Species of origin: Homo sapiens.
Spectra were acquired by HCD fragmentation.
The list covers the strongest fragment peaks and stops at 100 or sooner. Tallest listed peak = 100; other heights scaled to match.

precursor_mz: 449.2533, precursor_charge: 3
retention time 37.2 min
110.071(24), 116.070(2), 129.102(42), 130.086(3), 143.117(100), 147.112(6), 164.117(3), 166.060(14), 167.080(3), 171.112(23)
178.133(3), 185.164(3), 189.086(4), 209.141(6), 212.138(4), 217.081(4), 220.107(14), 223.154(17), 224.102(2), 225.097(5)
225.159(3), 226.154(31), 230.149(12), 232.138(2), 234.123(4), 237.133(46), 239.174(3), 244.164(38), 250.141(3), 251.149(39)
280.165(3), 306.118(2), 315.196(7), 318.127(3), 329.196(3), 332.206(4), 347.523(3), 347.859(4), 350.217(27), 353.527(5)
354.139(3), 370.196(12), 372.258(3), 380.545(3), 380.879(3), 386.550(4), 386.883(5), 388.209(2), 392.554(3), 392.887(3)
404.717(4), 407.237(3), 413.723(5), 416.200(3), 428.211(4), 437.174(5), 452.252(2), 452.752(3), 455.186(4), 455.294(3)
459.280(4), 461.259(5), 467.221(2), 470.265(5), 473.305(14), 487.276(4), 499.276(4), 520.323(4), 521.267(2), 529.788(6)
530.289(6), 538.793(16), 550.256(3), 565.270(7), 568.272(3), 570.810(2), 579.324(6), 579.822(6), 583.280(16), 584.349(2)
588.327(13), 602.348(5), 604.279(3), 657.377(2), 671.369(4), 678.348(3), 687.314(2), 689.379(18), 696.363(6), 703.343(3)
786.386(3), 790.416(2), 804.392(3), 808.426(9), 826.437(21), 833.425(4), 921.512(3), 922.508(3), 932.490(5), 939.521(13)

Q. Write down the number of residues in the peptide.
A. It has 12 residues.

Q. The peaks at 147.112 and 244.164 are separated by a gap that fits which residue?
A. The difference is 97.052, which corresponds to proline (P), residue mass 97.053.

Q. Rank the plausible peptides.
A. GIVHLHSETKPK (prob. 0.99)

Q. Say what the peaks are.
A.
mz,ion
110.071,imm. H
129.102,y(1)-H2O+
130.086,y(1)-NH3+
143.117,a(2)+
147.112,y(1)+
171.112,b(2)+
189.086,internal SE-CO
209.141,internal VH-CO
212.138,internal TK-H2O
217.081,internal SE
223.154,internal HL-CO
225.097,internal HS
226.154,y(2)-H2O+
230.149,internal TK
237.133,internal VH
244.164,y(2)+
251.149,internal HL
318.127,internal SET
329.196,b(6)++
350.217,internal IVH
354.139,internal HSE
372.258,y(3)+
388.209,internal HLH
392.554,y(10)+++
392.887,y(10)+++ iso1
404.717,y(7)-H2O++
407.237,b(4)+
413.723,y(7)++
455.186,internal HSET
455.294,y(4)-H2O+
461.259,y(8)-H2O++
467.221,internal LHSE
470.265,y(8)++
473.305,y(4)+
487.276,internal VHLH
520.323,b(5)+
529.788,y(9)-H2O++
530.289,y(9)-H2O++ iso1
538.793,y(9)++
579.324,y(10)-H2O++
579.822,y(10)-H2O++ iso1
588.327,y(10)++
602.348,y(5)+
657.377,b(6)+
671.369,y(6)-H2O+
689.379,y(6)+
808.426,y(7)-H2O+
826.437,y(7)+
921.512,y(8)-H2O+
922.508,y(8)-H2O+ iso1
939.521,y(8)+